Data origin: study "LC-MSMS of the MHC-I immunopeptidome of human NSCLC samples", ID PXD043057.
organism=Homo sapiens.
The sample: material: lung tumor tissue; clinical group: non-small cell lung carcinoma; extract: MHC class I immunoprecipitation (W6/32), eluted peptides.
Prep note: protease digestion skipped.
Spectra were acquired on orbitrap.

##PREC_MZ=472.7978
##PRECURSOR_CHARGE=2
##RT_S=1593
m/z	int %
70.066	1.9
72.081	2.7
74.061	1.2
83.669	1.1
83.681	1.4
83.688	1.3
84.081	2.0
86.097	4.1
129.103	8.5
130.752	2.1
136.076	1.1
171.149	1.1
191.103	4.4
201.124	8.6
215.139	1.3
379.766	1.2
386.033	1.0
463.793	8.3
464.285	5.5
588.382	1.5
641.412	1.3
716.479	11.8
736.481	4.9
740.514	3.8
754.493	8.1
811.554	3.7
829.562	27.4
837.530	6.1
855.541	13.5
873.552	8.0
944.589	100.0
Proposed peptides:
- DIKRKLTA 0.99
Mods: none
Chemical formula: C41H77N13O12
Theoretical neutral mass: 943.5815 Da
Protein match: Coatomer subunit beta' (COPB2, P35606)
Observed mass: 943.581 Da
Order not fixed by the main ion series: R4-K5
Fragment matches: p+ (944.589) | y7+ (829.562) | b7+ (855.541) | y6+ (716.479) | a2+ (201.124) | p-H2O++ (463.793) | b6+ (754.493) | b7-H2O+ (837.530) | p-NH3++ (464.285) | b6-H2O+ (736.481) | y2+ (191.103) | Imm-L/I (86.097) | y7-H2O+ (811.554) | Imm-K-NH3 (84.081) | y5+ (588.382) | int. LT (215.139) | b5+ (641.412) | Imm-T (74.061)